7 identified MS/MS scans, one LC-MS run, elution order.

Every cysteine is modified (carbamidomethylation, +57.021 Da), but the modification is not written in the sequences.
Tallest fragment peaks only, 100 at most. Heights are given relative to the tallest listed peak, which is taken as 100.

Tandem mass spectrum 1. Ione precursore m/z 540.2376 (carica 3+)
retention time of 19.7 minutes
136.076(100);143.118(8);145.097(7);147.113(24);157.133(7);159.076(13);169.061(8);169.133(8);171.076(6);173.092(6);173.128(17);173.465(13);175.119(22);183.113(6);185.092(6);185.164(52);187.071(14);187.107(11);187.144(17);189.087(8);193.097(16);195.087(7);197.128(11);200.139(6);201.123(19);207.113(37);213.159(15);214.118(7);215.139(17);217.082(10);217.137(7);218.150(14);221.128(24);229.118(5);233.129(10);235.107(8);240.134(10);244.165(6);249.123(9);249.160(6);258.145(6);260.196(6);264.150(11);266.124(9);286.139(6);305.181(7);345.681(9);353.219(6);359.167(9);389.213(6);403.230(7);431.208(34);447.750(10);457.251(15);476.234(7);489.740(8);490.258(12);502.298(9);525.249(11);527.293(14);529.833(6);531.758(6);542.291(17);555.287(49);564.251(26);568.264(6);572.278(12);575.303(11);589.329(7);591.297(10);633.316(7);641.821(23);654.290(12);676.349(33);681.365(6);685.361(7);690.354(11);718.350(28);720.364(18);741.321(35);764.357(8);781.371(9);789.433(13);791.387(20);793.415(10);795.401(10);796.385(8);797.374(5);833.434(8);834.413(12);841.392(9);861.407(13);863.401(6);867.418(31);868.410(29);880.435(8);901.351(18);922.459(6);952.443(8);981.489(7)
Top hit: SDRPVYCSECFAK - 99%
Molecular formula: C68H103N19O23S2; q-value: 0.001; Precursor neutral mass: 1617.691 Da
Assignments: 136.076 is imm(Y); 555.287 is b5; 741.321 is y6; 718.350 is b6; 147.113 is y1; 201.123 is y2-NH3; 901.351 is y7; 218.150 is y2; 527.293 is a5; 654.290 is y5; 525.249 is y4; 690.354 is a6; 359.167 is b3; 183.113 is y3++; 200.139 is y2-H2O

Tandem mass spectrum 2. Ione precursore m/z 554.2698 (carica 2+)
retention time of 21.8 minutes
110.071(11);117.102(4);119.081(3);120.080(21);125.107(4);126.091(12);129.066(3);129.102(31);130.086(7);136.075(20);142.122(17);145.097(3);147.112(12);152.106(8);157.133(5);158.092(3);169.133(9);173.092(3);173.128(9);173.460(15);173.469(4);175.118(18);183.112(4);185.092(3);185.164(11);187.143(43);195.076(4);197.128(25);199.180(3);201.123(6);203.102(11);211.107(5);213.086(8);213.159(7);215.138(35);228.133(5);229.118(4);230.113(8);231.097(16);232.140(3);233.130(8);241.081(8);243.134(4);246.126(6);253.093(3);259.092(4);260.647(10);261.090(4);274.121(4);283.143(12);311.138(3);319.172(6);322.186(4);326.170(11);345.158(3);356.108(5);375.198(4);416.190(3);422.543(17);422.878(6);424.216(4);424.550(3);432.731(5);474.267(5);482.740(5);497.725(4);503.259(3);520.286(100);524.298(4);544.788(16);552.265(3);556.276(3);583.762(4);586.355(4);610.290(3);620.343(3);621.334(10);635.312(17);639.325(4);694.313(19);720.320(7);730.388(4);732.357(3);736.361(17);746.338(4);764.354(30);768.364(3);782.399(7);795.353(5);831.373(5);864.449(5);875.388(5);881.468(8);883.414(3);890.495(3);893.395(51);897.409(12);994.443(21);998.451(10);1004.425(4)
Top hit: LTEEDPTFR - 99%
Molecular formula: C48H74N12O18; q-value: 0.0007; Precursor neutral mass: 1106.525 Da
Assignments: 520.286 is y4; 893.395 is y7; 187.143 is a2; 215.138 is b2; 764.354 is y6; 197.128 is b2-H2O; 120.080 is imm(F); 994.443 is y8; 175.118 is y1; 635.312 is y5; 231.097 is int. TE; 203.102 is int. TE-CO; 326.170 is b3-H2O; 260.647 is y4++; 213.086 is int. DP; 241.081 is int. EE-H2O; 875.388 is y7-H2O; 746.338 is y6-H2O; 322.186 is y2; 497.725 is y8++; 259.092 is int. EE; 158.092 is y1-NH3; 185.092 is int. DP-CO; 503.259 is y4-NH3

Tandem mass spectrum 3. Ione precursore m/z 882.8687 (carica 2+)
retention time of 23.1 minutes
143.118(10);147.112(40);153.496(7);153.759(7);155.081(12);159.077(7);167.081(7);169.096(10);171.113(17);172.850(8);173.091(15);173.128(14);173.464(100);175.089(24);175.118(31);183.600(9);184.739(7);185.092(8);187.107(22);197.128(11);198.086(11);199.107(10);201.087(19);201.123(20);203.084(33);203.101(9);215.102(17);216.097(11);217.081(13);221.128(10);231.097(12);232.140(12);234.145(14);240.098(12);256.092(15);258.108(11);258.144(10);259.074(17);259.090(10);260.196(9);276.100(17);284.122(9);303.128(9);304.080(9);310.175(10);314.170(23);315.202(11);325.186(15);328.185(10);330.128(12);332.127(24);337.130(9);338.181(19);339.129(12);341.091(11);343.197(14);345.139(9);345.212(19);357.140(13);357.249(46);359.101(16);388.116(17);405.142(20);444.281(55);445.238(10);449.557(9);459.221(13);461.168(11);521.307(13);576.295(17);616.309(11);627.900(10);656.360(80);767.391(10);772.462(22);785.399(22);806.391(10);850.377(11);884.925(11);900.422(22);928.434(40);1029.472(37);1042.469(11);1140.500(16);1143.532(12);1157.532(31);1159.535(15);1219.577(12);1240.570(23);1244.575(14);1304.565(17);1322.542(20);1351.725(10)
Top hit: MAEEM(+15.99)QEDEPDSPLK - 99%
Molecular formula: C71H113N17O31S2; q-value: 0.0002; Precursor neutral mass: 1763.723 Da
Assignments: 656.360 is y6; 444.281 is y4; 357.249 is y3; 147.112 is y1; 1029.472 is y9; 203.084 is b2; 1157.532 is y10; 175.089 is a2; 332.127 is b3; 1240.570 is y11-CH4SO; 785.399 is y7; 900.422 is y8; 405.142 is int. EM(+15.99)Q; 1304.565 is y11; 1140.500 is y10-NH3; 330.128 is int. AEE; 461.168 is b4; 767.391 is y7-H2O; 260.196 is y2

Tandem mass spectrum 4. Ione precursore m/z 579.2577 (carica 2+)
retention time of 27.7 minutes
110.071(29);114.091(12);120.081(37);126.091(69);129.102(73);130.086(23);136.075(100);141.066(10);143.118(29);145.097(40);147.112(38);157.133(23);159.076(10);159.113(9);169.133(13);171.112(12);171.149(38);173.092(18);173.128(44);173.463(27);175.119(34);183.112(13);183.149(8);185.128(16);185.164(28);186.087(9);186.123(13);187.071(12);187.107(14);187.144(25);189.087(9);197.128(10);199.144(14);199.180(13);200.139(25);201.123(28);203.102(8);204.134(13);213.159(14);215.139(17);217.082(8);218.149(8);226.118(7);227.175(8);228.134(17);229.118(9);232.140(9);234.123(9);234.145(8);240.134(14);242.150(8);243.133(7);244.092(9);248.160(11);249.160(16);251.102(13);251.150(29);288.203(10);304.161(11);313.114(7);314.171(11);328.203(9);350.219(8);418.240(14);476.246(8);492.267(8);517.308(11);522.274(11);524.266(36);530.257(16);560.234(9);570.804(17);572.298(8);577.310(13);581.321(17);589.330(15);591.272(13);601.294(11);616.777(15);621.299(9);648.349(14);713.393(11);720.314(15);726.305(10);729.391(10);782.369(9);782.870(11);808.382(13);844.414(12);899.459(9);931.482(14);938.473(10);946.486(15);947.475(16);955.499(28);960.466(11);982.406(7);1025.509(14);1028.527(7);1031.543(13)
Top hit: ADYCMVSVGR - 90%
Molecular formula: C47H76N14O16S2; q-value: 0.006; Precursor neutral mass: 1156.501 Da
Assignments: 136.075 is imm(Y); 175.119 is y1; 648.349 is y6; 418.240 is y4; 808.382 is y7; 187.071 is b2; 517.308 is y5; 159.076 is a2; 232.140 is y2

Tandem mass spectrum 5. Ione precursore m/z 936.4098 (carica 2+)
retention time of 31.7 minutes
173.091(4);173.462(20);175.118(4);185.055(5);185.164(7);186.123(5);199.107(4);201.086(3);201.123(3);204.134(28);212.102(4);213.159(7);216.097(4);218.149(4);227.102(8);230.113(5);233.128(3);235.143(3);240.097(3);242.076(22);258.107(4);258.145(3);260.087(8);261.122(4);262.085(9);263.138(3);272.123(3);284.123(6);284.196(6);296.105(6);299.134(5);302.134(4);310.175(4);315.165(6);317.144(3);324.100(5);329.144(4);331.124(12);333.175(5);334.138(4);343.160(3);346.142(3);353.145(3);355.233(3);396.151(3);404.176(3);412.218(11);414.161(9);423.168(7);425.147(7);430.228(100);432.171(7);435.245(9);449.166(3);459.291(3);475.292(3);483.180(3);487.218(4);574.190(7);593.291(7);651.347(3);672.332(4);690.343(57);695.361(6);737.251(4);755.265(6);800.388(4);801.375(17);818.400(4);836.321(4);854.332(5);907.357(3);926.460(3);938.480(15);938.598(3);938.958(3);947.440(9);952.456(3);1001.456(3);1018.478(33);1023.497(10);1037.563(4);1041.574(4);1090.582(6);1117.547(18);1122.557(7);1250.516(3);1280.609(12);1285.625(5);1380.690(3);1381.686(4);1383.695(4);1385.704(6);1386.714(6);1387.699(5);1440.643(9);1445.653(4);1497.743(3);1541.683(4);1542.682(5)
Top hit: DSGATCYVAEQPYPEGK - 99%
Molecular formula: C80H118N20O30S; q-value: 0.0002; Precursor neutral mass: 1870.805 Da
Assignments: 430.228 is y4; 690.343 is y6; 1018.478 is y9; 204.134 is y2; 242.076 is b3-H2O; 1117.547 is y10; 801.375 is y7-NH3; 1280.609 is y11; 331.124 is b4; 412.218 is y4-H2O; 414.161 is b5-H2O; 947.440 is y8; 1440.643 is y12; 262.085 is int. TC; 260.087 is b3; 227.102 is int. PE; 574.190 is b6-H2O; 425.147 is int. TCY; 423.168 is int. CYV; 593.291 is y5; 432.171 is b5; 284.123 is int. PEG; 755.265 is b7; 296.105 is int. CY-CO; 315.165 is y3-H2O; 185.055 is b2-H2O; 230.113 is int. GAT; 1542.682 is y13 13C; 333.175 is y3; 854.332 is b8; 324.100 is int. CY; 186.123 is y2-H2O; 199.107 is int. PE-CO; 173.091 is int. AT; 737.251 is b7-H2O; 212.102 is int. GAT-H2O; 1541.683 is y13; 800.388 is y7-H2O; 836.321 is b8-H2O; 329.144 is int. AEQ; 487.218 is int. PYPE; 672.332 is y6-H2O; 261.122 is int. PY; 818.400 is y7; 258.107 is int. EQ; 216.097 is int. SGA; 263.138 is int. YV; 240.097 is int. EQ-H2O; 201.086 is int. AE; 235.143 is int. YV-CO; 1001.456 is y9-NH3; 907.357 is b9-H2O; 233.128 is int. PY-CO; 404.176 is a5; 317.144 is int. SGAT

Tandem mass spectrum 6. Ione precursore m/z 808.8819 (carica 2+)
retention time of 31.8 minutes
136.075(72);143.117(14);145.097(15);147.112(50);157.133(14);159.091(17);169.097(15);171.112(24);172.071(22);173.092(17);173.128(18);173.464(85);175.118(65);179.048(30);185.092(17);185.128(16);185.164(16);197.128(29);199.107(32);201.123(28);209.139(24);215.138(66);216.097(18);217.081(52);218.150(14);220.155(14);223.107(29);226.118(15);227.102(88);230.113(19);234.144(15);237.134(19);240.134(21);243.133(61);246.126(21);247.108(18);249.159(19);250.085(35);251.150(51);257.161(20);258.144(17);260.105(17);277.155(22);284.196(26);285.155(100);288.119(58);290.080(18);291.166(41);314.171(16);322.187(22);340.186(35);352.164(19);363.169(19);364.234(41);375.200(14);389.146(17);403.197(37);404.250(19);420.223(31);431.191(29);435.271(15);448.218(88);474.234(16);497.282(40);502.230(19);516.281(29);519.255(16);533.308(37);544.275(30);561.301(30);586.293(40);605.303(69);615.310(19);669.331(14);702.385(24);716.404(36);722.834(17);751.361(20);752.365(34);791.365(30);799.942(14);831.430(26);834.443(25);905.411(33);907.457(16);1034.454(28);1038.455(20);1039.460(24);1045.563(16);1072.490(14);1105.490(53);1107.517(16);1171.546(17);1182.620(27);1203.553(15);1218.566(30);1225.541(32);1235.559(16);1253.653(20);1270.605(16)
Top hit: TAPEIAENGEPGEFR - 90%
Molecular formula: C69H105N19O26; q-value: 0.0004; Precursor neutral mass: 1615.749 Da
Assignments: 605.303 is y5; 175.118 is y1; 1105.490 is y10; 905.411 is y8; 791.365 is y7; 1218.566 is y11; 1034.454 is y9; 322.187 is y2; 722.834 is y13++; 173.092 is b2; 145.097 is a2

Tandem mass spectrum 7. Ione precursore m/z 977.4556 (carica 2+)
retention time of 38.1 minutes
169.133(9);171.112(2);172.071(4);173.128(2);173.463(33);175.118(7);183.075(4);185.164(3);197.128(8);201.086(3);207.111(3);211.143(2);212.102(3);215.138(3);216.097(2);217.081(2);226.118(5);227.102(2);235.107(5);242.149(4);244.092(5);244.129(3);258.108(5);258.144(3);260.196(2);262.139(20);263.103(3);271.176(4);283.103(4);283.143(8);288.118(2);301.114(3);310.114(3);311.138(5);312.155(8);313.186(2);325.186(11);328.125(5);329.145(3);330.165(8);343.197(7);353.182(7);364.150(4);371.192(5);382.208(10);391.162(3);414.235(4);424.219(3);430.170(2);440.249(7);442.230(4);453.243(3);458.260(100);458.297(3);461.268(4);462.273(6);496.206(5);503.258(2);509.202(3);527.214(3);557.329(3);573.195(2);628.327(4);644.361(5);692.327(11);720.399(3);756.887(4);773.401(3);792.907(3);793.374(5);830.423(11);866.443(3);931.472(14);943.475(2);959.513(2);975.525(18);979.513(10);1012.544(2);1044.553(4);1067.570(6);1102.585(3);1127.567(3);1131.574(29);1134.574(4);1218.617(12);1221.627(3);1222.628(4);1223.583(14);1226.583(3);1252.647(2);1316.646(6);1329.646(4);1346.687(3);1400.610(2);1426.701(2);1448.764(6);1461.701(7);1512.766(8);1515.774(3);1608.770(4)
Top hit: GNSSFDQSSLTGESVPVDK - 99%
Molecular formula: C81H128N22O34; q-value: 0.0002; Precursor neutral mass: 1952.897 Da
Assignments: 458.260 is y4; 262.139 is y2; 931.472 is y9; 1218.617 is y12; 830.423 is y8; 312.155 is int. PVD; 343.197 is y3-H2O; 440.249 is y4-H2O; 1461.701 is y14; 644.361 is y6; 328.125 is b4-H2O; 1044.553 is y10; 1608.770 is y15; 1329.646 is y13-NH3; 172.071 is b2; 557.329 is y5; 391.162 is int. FDQ; 1346.687 is y13; 244.129 is y2-H2O; 773.401 is y7; 288.118 is int. TGE
Probably co-isolated: EAGIAPVGQPQITPVSM(+15.99)DK (2+, m/z 977.50): 201.086 is b2; 258.108 is b3; 371.192 is b4; 442.230 is b5; 496.206 is y4; 692.327 is y6; 793.374 is y7; 1131.574 is y10; 1316.646 is y12; 1512.766 is y14

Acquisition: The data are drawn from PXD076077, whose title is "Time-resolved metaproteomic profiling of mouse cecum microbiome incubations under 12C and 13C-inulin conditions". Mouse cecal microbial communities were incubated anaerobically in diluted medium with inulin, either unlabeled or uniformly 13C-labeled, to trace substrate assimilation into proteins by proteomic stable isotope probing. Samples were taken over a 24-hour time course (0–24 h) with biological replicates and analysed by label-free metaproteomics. Digested with trypsin. MS instrument: Orbitrap Fusion | fragmentation: HCD.